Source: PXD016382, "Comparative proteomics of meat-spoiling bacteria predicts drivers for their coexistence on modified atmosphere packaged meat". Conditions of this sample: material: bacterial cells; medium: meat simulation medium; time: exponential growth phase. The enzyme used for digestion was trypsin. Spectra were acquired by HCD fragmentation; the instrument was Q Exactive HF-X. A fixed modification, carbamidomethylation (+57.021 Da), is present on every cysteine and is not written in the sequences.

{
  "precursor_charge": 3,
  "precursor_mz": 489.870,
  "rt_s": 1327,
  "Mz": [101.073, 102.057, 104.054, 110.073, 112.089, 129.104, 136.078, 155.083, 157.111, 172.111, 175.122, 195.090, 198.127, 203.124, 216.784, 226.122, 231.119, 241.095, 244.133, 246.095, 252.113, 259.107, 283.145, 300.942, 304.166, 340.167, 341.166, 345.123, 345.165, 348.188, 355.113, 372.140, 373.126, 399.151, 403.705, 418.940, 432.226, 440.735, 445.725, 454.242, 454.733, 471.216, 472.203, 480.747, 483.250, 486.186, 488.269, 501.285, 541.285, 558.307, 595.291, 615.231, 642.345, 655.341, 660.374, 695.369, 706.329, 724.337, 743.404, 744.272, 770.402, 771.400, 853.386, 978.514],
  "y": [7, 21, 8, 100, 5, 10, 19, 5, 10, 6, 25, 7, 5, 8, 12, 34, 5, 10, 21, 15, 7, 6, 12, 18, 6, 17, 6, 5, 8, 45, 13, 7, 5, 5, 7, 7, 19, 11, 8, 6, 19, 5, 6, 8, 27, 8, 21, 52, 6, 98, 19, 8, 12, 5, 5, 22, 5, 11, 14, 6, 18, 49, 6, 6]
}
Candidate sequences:
  HNM[Oxidation]SEEEYQER [very likely, 90%]
Mods: oxidation on M3
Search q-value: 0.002
Source protein: tRNA uridine(34) hydroxylase (ybfQ, A0A1D2JTH6)
Taxon: Brochothrix thermosphacta
Observed mass: 1466.588 Da
Stretches of unproven order: H1-N2
Ions assigned: 175.12 is y1 +R, 304.17 is y2 +E, 432.23 is y3 +Q, 595.29 is y4 +Y, 724.34 is y5 +E, 853.39 is y6 +E, 252.11 is b2 +HN, 399.15 is b3 +M[Oxidation], 486.19 is b4 +S, 615.23 is b5 +E, 744.27 is b6 +E, 157.11 is y1-H2O, 706.33 is y5-H2O, 101.07 is Imm-Q, 102.06 is Imm-E, 104.05 is Imm-M, 110.07 is Imm-H, 112.09 is Imm-R-NH3, 136.08 is Imm-Y
Further peaks fit a co-eluting peptide: RPYAPGQHGPTQR/3 at m/z 488.93, with 488.27 is b4, 501.29 is y4, 558.31 is y5, 642.35 is b6, 695.37 is y6, 770.40 is b7